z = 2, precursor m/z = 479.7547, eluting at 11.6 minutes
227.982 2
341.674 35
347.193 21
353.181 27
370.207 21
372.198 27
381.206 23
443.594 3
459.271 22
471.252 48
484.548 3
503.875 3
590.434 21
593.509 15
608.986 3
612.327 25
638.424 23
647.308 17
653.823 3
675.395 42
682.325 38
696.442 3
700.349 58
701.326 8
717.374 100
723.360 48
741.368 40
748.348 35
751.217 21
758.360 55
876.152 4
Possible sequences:
1. QIQELEAK: probable, 90%
PTMs: none; Formula: C41H71N11O15; Monoisotopic mass: 957.5131 Da; Precursor mass error: -19.0 ppm; Explained intensity: 49%; Bond coverage: 4 of 7; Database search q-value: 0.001; Protein: GYF domain-containing protein (PDIGIT_LOCUS7171, A0A9W4XV68); Protein positions: 1230-1237; Measured neutral mass: 957.495 Da
Fragment assignments:
227.982 2 none
341.674 35 none
347.193 21 y3
353.181 27 b3-NH3
370.207 21 b3
372.198 27 none
381.206 23 none
443.594 3 none
459.271 22 none
471.252 48 prec-NH3++
484.548 3 none
503.875 3 none
590.434 21 none
593.509 15 none
608.986 3 none
612.327 25 b5
638.424 23 none
647.308 17 none
653.823 3 none
675.395 42 none
682.325 38 none
696.442 3 none
700.349 58 y6-NH3
701.326 8 none
717.374 100 y6
723.360 48 b6-H2O
741.368 40 b6
748.348 35 none
751.217 21 none
758.360 55 none
876.152 4 none

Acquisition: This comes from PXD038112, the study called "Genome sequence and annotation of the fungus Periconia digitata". Species: Periconia digitata. Conditions of this sample: strain: Y3 (CNCM I-4278); material: mycelium. The protease used was trypsin. Data were collected on timsTOF Pro.